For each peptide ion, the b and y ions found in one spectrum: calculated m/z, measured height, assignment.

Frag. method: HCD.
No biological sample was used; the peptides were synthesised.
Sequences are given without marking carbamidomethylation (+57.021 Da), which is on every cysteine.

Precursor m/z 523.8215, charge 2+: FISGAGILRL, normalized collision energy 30
261.160 130 b2
288.203 10 y2
348.192 20 b3
401.287 30 y3
514.371 20 y4
571.393 110 y5
642.430 40 y6
699.451 120 y7
786.483 999 y8
899.567 30 y9

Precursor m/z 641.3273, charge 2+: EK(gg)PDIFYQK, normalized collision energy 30
147.113 50 y1
275.171 60 y2
372.188 160 b2
438.235 140 y3
455.737 40 y7^2+
568.275 10 b8^2+
576.806 40 y8^2+
584.267 10 b4
585.303 150 y4
698.387 100 y5
813.414 40 y6
844.420 20 b6
910.467 999 y7

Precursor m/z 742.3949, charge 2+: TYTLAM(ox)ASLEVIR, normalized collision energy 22
175.119 200 y1
265.118 320 b2
288.203 200 y2
366.166 320 b3
387.271 160 y3
479.250 160 b4
503.273 120 y9^2+
516.314 240 y4
550.287 200 b5
559.816 120 y10^2+
610.339 999 y11^2+
629.398 160 y5
691.871 80 y12^2+
697.323 160 b6
716.430 480 y6
768.360 120 b7
787.467 480 y7
855.392 80 b8
934.503 719 y8
968.476 80 b9
1005.540 879 y9
1097.518 80 b10
1118.624 320 y10
1196.587 80 b11
1219.672 360 y11
1309.671 80 b12

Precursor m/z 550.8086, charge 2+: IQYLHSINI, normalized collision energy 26
132.102 390 y1
242.150 679 b2
246.145 380 y2
371.698 90 b6^2+
405.213 80 b3
485.261 470 b8^2+
494.267 110 y8^2+
518.297 50 b4
583.320 120 y5
655.356 80 b5
696.404 90 y6
742.388 200 b6
855.472 270 b7
859.467 999 y7
969.515 370 b8
987.526 190 y8